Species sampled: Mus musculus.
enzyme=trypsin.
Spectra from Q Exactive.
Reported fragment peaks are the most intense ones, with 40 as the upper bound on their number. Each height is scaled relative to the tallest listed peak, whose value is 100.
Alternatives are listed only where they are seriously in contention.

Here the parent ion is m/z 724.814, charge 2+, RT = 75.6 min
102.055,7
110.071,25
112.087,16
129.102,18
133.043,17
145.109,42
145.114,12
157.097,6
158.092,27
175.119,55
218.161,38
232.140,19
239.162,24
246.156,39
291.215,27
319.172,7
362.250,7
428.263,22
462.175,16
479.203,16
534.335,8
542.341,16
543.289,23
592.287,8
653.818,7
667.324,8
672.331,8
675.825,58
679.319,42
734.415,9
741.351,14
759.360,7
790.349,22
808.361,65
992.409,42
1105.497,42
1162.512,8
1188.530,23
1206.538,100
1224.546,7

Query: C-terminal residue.
Residue: arginine (R).

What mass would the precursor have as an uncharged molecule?
Evaluating 2 × (m/z − 1.00728) gives 1447.613 Da.

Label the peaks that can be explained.
102.06,Imm-E
112.09,Imm-R-NH3
133.04,Imm-C(cam)
145.11,cleaved tag
158.09,y1-NH3+
175.12,y1+
218.16,a1+
232.14,y2+
246.16,b1+
319.17,y3+
428.26,b3-H3PO4+
462.18,y4-NH3+
479.20,y4+
543.29,b4-H3PO4+
592.29,y5+
672.33,b5-H3PO4+
675.83,p-H3PO4++
679.32,y6+
759.36,b6-H3PO4+
790.35,y7-H2O+
808.36,y7+
992.41,y9-H3PO4+
1105.50,y10-H3PO4+

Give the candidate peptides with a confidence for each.
(itraq4)-TLS(ph)DESLC(cam)SGR
P(correct): 0.99